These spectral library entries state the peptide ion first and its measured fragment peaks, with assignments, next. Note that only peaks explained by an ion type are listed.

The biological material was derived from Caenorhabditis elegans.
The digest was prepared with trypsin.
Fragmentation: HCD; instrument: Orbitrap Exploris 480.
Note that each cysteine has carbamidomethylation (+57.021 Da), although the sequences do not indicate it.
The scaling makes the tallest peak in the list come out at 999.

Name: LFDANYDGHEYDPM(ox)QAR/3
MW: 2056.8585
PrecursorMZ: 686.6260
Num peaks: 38
120.08 879 Imm-F
136.07 126 Imm-Y
175.12 137 y1
187.07 60 internal DA
195.09 48 internal GH
233.16 999 a2
246.16 49 y2
261.16 233 b2
263.10 54 internal FD
301.11 66 internal DAN
309.65 63 y5^2+
376.18 172 b3
554.30 493 y5-64
601.25 53 y10-18^2+
610.25 73 y10^2+
618.30 741 y5
667.77 63 y11^2+
733.33 97 y6
740.29 61 y12-18^2+
749.30 90 y12^2+
749.81 135 y12^2+ M+1
806.33 112 y13^2+
806.83 127 y13^2+ M+1
809.84 119 y14-64^2+
832.39 86 y7-64
833.34 56 y14-17^2+
841.85 190 y14^2+
867.35 286 y15-64^2+
890.85 108 y15-17^2+
896.40 180 b8
899.35 389 y15^2+
899.86 542 y15^2+ M+1
940.90 114 y16-64^2+
961.44 69 y8-64
972.89 150 y16^2+
973.40 249 y16^2+ M+1
1025.43 133 y8
1219.52 95 y10
Confidence: confident

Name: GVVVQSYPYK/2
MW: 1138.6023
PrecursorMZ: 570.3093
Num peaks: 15
129.10 999 a2
130.09 143 y1-17
136.08 159 Imm-Y
147.11 619 y1
157.10 441 b2
256.16 634 b3
310.17 146 y2
315.17 155 internal VQS
407.23 790 y3
657.32 315 y5
767.37 161 y6-18
768.36 370 y6-17
785.38 429 y6
866.44 126 y7-18
884.44 649 y7
Confidence: confident

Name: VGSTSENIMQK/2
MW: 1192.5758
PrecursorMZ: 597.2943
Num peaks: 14
129.10 999 a2
147.11 599 y1
157.10 675 b2
244.13 282 b3
258.14 401 y2-17
406.21 431 y3
538.75 187 y10-18^2+
588.28 193 precursor-18^2+
633.33 373 y5
762.38 301 y6
849.41 733 y7
950.46 387 y8
1037.49 214 y9
1094.51 890 y10
Confidence: confident